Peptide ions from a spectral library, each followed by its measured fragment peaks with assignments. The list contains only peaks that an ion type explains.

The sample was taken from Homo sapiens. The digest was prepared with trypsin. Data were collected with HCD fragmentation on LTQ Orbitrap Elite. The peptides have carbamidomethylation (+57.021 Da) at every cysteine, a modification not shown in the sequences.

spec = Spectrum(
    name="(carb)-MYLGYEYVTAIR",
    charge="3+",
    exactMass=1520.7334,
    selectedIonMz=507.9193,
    MZ=[136.075,145.097,147.058,173.092,175.053,175.119,193.097,221.092,230.647,235.144,249.160,263.137,271.176,277.154,288.203,334.175,338.116,350.132,359.241,442.275,443.259,451.197,460.287,559.354,722.419,851.460,1014.520,1071.546],
    intensity=[1000,22,190,36,269,143,148,88,30,41,167,27,66,45,81,101,227,65,176,18,44,81,703,293,262,154,25,175],
    label=["Imm-Y","int TA-CO","a1","int TA","b1","y1","int GY-CO","int GY","y4^2+","int YV-CO","int YL-CO","int YV","y2-NH3","int YL","y2","int YLG","b2","int GYE","y3","y4-H2O","y4-NH3","b3","y4","y5","y6","y7","y8","y9"]
)
Confidence: fairly confident, 90%

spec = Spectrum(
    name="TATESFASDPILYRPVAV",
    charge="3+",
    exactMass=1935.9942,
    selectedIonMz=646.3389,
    MZ=[120.081,145.097,173.091,183.149,189.122,203.065,211.143,213.088,231.098,274.138,385.248,433.252,472.206,490.215,541.344,619.270,637.277,690.304,704.408,708.315,817.492,892.365,910.374,930.571,1027.626],
    intensity=[157,241,131,235,117,59,98,44,54,55,58,68,94,59,117,66,71,89,673,50,1000,67,111,242,277],
    label=["Imm-F","a2","b2","int PI-CO","y2","int SD","int PI","int DP","int TE","b3","y4","int LYR","b5-H2O","b5","y5","b6-H2O","b6","b7-H2O","y6","b7","y7","b9-H2O","b9","y8","y9"]
)
Confidence: confident, 99%

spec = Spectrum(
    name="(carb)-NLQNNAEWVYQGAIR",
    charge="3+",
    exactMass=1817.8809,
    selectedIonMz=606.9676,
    MZ=[136.076,158.056,159.091,175.119,271.138,292.131,382.171,416.261,429.174,527.291,544.322,681.289,698.315,707.381,806.454,1121.571],
    intensity=[593,261,648,178,134,67,60,404,70,114,426,113,129,1000,290,78],
    label=["Imm-Y","b1","Imm-W","y1","b2","int YQ","b3-NH3","y4","int NNAE","y5-NH3","y5","b6-NH3","b6","y6","y7","y9"]
)
Confidence: fairly confident, 85%

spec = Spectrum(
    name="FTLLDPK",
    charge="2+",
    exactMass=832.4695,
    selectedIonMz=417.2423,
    MZ=[120.081,129.102,130.086,147.113,187.145,197.127,199.180,215.138,221.128,226.155,227.176,231.113,244.165,249.123,342.201,344.198,359.194,443.249,472.275,572.309,585.360,686.410],
    intensity=[757,135,36,142,71,18,34,55,241,124,16,105,1000,100,57,88,31,19,44,15,186,136],
    label=["Imm-F","y1-H2O","y1-NH3","y1","int TL-CO","int TL-H2O","int LL-CO","int TL","a2","y2-H2O","int LL","b2-H2O","y2","b2","int LLD","b3-H2O","y3","int TLLD","y4","b5-H2O","y5","y6"]
)
Confidence: confident, 99%